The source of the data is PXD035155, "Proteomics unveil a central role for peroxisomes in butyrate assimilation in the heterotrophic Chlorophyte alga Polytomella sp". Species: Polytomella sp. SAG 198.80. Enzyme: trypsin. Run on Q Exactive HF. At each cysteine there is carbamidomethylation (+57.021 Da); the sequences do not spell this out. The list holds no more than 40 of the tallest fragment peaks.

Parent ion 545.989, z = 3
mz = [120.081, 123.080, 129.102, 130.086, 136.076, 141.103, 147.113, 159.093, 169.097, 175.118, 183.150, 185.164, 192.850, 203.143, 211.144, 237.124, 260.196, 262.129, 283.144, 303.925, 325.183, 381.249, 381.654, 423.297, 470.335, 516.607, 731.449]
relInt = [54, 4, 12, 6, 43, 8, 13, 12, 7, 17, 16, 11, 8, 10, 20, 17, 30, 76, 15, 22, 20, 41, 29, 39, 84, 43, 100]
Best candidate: APIVLFTYFNPILK [probable, 90%]
Modifications: none
Bonds covered: 6 of 13
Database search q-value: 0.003
Protein: tryptophan synthase (A6XGU3)
Measured neutral mass: 1634.945 Da
Interpreted peaks: 731.45 = y6, 470.34 = y4, 120.08 = F immonium, 136.08 = Y immonium, 381.25 = b4, 423.30 = internal PIVL, 260.20 = y2, 211.14 = internal PI, 183.15 = internal PI-CO, 147.11 = y1, 129.10 = y1-H2O, 141.10 = a2, 169.10 = b2, 130.09 = y1-NH3